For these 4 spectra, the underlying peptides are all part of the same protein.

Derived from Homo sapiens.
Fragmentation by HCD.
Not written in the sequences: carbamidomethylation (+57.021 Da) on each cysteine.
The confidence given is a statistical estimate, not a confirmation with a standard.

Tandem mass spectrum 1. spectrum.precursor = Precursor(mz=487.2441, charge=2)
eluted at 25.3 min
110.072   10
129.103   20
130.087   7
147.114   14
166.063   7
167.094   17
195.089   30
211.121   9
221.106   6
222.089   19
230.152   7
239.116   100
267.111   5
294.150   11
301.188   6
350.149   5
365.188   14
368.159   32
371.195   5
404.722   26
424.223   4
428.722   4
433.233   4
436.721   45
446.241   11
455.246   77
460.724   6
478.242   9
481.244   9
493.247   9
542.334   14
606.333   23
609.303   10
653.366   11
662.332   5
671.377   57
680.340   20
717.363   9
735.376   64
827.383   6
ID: THELQAM[Oxidation]K
Match confidence: firm
Could also be: none close
Peak assignments: 110.072 = immonium H, 129.103 = y(1)-H2O, 130.087 = y(1)-NH3, 147.114 = y(1), 211.121 = a(2), 221.106 = b(2)-H2O, 230.152 = y(2)-CH4SO, 239.116 = b(2), 267.111 = int HE, 294.150 = y(2), 301.188 = y(3)-CH4SO, 350.149 = b(3)-H2O, 365.188 = y(3), 368.159 = b(3), 371.195 = int ELQ, 404.722 = y(7)-CH4SO++, 436.721 = y(7)++, 455.246 = precursor-CH4SO++, 478.242 = precursor-H2O++, 481.244 = b(4), 493.247 = y(4), 542.334 = y(5)-CH4SO, 606.333 = y(5), 609.303 = b(5), 662.332 = b(6)-H2O, 671.377 = y(6)-CH4SO, 680.340 = b(6), 717.363 = y(6)-H2O, 735.376 = y(6), 827.383 = b(7)

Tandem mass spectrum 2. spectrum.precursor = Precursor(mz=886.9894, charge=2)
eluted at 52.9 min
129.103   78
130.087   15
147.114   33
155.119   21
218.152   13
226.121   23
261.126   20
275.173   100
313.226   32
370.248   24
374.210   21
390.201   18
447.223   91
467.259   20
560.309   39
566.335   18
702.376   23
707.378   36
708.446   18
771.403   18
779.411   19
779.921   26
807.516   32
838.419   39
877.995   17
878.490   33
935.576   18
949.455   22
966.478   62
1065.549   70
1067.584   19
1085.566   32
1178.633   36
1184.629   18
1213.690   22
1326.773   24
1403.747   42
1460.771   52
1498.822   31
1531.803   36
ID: KLAGPQLVQMFIGDGAK
Match confidence: firm
Could also be: none close
Peak assignments: 129.103 = y(1)-H2O, 130.087 = y(1)-NH3, 147.114 = y(1), 218.152 = y(2), 226.121 = int PQ, 275.173 = y(3), 313.226 = b(3), 370.248 = b(4), 390.201 = y(4), 447.223 = y(5), 560.309 = y(6), 566.335 = int PQLVQ, 702.376 = y(13)++, 707.378 = y(7), 708.446 = b(7), 807.516 = b(8), 838.419 = y(8), 877.995 = precursor-H2O++, 878.490 = precursor-NH3++, 935.576 = b(9), 949.455 = y(9)-NH3, 966.478 = y(9), 1065.549 = y(10), 1178.633 = y(11), 1213.690 = b(11), 1326.773 = b(12), 1403.747 = y(13), 1460.771 = y(14), 1498.822 = b(14), 1531.803 = y(15)

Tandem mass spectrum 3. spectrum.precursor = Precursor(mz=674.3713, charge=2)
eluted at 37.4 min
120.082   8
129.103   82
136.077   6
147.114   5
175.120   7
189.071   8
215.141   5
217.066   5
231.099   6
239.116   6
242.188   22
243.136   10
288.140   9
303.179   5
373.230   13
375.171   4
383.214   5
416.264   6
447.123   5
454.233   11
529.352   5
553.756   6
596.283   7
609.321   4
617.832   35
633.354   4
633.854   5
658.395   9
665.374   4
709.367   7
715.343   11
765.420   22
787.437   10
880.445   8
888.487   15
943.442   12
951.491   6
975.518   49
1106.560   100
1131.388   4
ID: LKMSTEEIIQR
Match confidence: firm
Could also be: none close
Peak assignments: 175.120 = y(1), 215.141 = int EI-CO, 231.099 = int TE, 242.188 = b(2), 243.136 = int EI, 303.179 = y(2), 373.230 = b(3), 416.264 = y(3), 529.352 = y(4), 609.321 = y(10)-NH3++, 617.832 = y(10)++, 658.395 = y(5), 665.374 = precursor-H2O++, 787.437 = y(6), 888.487 = y(7), 975.518 = y(8), 1106.560 = y(9)

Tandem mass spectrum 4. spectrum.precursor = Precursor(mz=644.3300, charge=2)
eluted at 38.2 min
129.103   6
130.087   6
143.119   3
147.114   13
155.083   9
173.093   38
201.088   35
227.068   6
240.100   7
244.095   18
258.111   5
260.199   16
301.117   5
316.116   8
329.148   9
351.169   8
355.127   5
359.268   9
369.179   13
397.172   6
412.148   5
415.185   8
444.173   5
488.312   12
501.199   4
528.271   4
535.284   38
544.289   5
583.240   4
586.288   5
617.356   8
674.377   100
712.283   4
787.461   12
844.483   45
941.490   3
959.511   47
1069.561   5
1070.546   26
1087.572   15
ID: AEQDGIGEEVLK
Match confidence: firm
Could also be: none close
Peak assignments: 129.103 = y(1)-H2O, 130.087 = y(1)-NH3, 147.114 = y(1), 173.093 = a(2), 201.088 = b(2), 240.100 = int EQ-H2O, 244.095 = int QD, 258.111 = int EQ, 260.199 = y(2), 301.117 = int QDG, 316.116 = int GEE, 329.148 = b(3), 359.268 = y(3), 415.185 = int GEEV, 444.173 = b(4), 488.312 = y(4), 501.199 = b(5), 535.284 = y(10)-H2O++, 544.289 = y(10)++, 617.356 = y(5), 674.377 = y(6), 787.461 = y(7), 844.483 = y(8), 959.511 = y(9), 1069.561 = y(10)-H2O, 1070.546 = y(10)-NH3, 1087.572 = y(10)

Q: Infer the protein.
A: 26S proteasome regulatory subunit 6A (PSMC3, P17980).

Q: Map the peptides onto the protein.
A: AEQDGIGEEVLK (24-35), LKMSTEEIIQR (34-44), THELQAMK (63-70), KLAGPQLVQMFIGDGAK (250-266).

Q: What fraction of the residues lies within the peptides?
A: 46/439 residues (10%).